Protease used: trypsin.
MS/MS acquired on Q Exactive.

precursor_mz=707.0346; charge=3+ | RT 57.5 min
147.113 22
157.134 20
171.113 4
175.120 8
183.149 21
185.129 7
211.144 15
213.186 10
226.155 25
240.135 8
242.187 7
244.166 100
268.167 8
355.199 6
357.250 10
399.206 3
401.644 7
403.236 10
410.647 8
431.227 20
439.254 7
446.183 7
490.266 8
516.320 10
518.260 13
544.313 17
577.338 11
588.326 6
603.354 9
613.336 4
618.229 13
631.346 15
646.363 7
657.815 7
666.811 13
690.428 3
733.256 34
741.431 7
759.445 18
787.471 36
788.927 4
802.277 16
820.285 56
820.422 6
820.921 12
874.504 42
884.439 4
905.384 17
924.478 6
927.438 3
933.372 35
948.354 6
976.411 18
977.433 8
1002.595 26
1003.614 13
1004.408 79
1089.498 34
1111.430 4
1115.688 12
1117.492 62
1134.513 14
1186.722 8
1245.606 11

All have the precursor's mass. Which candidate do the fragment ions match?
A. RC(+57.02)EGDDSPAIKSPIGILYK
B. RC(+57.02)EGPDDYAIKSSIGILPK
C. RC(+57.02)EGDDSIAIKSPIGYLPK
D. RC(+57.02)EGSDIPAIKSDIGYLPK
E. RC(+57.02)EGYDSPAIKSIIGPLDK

C
Matched b and y ions by option: 6 for A, 4 for B, 19 for C, 7 for D and 2 for E.

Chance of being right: 99%
Annotated peaks: y1 147.11, int. IA-CO 157.13, int. IG 171.11, int. PI-CO 183.15, int. IA 185.13, int. PI 211.14, y2-H2O 226.16, int. IK 242.19, y2 244.17, int. PIG 268.17, int. SPIG 355.20, y3 357.25, b7-H2O++ 401.64, b7++ 410.65, int. PIGY 431.23, b3 446.18, int. PIGYL 544.31, y5 577.34, b5 618.23, b12-H2O++ 657.82, b12++ 666.81, y6 690.43, b6 733.26, y7 787.47, b7-H2O 802.28, b7 820.29, y8 874.50, a8 905.38, b8 933.37, a9 976.41, y9 1002.60, b9 1004.41, a10 1089.50, y10 1115.69, b10 1117.49, y11 1186.72